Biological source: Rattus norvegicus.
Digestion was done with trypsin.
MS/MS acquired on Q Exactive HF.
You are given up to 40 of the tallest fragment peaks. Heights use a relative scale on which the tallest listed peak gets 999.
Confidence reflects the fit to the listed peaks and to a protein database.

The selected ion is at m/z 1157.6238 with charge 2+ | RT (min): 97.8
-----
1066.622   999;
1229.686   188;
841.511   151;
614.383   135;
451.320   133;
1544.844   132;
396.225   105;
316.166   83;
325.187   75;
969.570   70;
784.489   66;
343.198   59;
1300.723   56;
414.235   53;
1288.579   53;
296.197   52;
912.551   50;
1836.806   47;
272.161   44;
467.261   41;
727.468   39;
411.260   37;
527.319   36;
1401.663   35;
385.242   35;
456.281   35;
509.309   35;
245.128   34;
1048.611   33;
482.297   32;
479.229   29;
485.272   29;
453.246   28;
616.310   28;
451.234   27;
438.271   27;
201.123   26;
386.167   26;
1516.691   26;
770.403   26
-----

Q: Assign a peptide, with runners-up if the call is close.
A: {"LSLAAAAGDPFAYPGAGGLYK[TMTpro]": "very high, 99%"}

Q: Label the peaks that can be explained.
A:
201.123 b2
245.128 internal-PF
272.161 internal-SLA
296.197 b3-H2O
316.166 internal-PFA
343.198 internal-SLAA
385.242 b4
438.271 b5-H2O
451.320 y1
453.246 internal-PGAGGL
456.281 b5
479.229 internal-PFAY
509.309 b6-H2O
527.319 b6
614.383 y2
727.468 y3
770.403 b9
784.489 y4
841.511 y5
912.551 y6
969.570 y7
1066.622 y8
1229.686 y9
1300.723 y10
1544.844 y12

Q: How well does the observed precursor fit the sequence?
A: The calculated value is m/z 1157.6238, and the resulting error is 0.0 ppm.

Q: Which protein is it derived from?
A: SRC kinase signaling inhibitor 1 (Srcin1, Q9QXY2), residues 443 to 463; it is shared, with other genes numbering 1.